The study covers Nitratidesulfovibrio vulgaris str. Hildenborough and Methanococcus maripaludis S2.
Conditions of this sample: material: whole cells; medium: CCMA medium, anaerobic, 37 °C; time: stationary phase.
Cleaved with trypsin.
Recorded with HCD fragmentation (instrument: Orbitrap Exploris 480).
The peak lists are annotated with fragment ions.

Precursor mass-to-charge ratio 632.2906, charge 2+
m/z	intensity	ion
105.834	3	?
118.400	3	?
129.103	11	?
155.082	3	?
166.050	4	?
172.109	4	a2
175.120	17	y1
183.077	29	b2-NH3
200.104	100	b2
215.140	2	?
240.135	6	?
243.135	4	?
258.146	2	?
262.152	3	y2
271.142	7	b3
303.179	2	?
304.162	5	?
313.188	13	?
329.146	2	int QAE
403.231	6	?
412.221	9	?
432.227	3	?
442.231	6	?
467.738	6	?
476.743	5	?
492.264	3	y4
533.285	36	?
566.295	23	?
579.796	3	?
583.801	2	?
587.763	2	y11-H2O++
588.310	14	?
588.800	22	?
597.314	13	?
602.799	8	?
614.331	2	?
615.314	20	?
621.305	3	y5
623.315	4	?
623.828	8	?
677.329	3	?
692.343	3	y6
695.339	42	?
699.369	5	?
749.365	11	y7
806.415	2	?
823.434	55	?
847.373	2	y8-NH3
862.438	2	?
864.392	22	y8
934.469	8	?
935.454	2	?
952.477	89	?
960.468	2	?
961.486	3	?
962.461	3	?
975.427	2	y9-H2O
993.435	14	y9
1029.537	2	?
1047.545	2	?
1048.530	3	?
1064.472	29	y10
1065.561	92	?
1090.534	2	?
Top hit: AQAEN[Deamidated]GAEMVSR
Confidence in the match: 0.99
Elemental formula: C49H82N16O21S | Calculated monoisotopic mass: 1262.5561 Da | Precursor mass error: +8.3 ppm | Matched intensity: 31% | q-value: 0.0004 | From protein: Methyl-accepting chemotaxis protein, putative (DVU_3035, Q726S1) | Neutral mass: 1262.567 Da